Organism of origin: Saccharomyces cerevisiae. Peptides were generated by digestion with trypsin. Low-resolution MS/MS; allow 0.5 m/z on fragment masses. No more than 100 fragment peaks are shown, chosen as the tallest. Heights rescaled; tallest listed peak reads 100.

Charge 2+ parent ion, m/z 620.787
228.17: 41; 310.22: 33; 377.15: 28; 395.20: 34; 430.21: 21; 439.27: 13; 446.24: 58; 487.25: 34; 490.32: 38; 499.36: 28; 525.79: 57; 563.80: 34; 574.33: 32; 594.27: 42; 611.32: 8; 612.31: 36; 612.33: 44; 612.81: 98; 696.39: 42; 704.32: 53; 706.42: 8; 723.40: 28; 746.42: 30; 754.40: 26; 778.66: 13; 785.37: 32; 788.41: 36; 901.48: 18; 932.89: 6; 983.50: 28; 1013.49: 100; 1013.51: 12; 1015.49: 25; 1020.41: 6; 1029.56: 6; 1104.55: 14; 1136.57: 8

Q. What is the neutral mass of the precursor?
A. 1239.559 Da. Working: subtract the proton mass 1.00728 from the m/z, then multiply by 2.

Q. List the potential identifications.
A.
- NLGSDSEVEYK	very strong, 99%

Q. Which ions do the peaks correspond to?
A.
228.17: b2
310.22: y2
439.27: y3
487.25: b5
563.80: y10++
574.33: b6
754.40: y6
785.37: b8-NH3
1013.49: y9

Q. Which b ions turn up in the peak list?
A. b2, b5 and b6.

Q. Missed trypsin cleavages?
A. Zero missed sites.